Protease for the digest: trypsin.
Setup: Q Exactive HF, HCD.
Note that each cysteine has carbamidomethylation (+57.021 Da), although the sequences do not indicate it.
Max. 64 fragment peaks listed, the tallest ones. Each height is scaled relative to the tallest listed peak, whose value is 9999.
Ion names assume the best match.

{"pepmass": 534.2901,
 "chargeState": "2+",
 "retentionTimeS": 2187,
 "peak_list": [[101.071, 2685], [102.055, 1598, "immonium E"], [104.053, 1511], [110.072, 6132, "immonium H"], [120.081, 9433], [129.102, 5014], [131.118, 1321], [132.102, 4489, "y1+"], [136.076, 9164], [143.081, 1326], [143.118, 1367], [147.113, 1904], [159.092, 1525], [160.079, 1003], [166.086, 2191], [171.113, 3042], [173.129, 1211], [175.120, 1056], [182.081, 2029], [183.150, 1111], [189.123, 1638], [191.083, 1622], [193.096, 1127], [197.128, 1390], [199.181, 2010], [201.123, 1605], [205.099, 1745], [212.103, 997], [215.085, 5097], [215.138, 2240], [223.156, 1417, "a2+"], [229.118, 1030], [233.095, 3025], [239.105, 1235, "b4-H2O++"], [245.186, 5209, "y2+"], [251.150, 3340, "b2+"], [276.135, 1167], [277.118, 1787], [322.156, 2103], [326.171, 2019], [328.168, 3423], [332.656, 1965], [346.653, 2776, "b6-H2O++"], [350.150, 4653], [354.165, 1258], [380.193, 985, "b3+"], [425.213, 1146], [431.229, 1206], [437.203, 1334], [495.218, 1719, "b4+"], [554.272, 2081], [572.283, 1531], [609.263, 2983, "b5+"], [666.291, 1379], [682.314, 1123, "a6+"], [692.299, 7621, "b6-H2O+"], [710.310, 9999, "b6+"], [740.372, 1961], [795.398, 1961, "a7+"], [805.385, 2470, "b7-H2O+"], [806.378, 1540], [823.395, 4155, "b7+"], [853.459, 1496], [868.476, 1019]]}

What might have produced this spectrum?
HLEDNTLLI [0.99]

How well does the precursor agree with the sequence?
Since the calculated m/z is 534.2902, the error works out to -0.2 ppm.

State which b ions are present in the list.
b2, b3, b4, b5, b6 and b7.

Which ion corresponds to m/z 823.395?
For m/z 823.395, the assignment is b7+: the first 7 residues (HLEDNTL), charge 1+.

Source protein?
Large ribosomal subunit protein eL6A (RPL6A, Q02326), residues 57 to 65.